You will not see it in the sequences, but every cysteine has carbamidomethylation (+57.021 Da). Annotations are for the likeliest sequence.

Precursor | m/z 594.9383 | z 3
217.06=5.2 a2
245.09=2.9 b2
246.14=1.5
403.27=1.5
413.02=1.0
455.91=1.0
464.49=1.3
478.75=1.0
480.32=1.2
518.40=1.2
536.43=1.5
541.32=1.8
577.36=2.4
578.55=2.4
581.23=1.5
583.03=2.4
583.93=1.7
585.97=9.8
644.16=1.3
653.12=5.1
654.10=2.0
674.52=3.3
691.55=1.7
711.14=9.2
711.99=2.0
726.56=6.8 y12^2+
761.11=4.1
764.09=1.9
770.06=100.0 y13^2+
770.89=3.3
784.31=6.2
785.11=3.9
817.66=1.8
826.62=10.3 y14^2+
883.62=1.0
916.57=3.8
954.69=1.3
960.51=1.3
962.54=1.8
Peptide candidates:
1. MISFENDYLEGAHEK, probability 90%
Modifications: none
Molecular formula: C78H115N19O27S
Explained intensity: 59%
Precursor neutral mass: 1781.793 Da
Order not shown by the fragments: F4-K15

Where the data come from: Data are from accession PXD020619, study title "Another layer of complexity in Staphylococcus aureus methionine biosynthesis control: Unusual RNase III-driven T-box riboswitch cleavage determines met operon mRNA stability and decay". The analysed material came from Staphylococcus aureus subsp. aureus str. Newman. Recorded for this sample: strain: Newman; material: cells; medium: chemically defined medium without methionine; treatment: methionine addition after methionine deprivation; dose: 10 mM methionine. The peptides come from proteins digested with trypsin. Fragments were measured at unit resolution, so match them within 0.5 m/z.